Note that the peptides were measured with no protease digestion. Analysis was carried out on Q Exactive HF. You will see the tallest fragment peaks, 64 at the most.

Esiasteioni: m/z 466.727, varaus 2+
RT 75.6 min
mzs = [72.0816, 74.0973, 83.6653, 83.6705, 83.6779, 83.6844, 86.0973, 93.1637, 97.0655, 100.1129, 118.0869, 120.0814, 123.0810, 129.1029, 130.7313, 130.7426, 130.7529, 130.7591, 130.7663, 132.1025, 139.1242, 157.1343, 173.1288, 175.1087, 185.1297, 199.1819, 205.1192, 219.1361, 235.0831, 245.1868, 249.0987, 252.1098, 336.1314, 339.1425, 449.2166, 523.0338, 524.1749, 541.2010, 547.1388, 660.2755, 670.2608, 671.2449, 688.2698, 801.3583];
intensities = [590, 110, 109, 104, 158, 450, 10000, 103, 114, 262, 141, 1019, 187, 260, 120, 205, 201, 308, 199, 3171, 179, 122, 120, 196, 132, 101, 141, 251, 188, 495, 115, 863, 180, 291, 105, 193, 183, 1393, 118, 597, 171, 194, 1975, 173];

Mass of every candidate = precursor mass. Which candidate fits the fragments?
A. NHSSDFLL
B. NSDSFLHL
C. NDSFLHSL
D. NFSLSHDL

A. Matches (b and y ions) = 7 for A, 2 for B, 3 for C and 2 for D.

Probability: 99%
Annotated peaks: 86.0973: L/I immonium, 120.0814: F immonium, 132.1025: y1+, 235.0831: b2-NH3+, 245.1868: y2+, 252.1098: b2+, 339.1425: b3+, 524.1749: b5-NH3+, 541.2010: b5+, 660.2755: a6+, 670.2608: b6-H2O+, 671.2449: b6-NH3+, 688.2698: b6+, 801.3583: b7+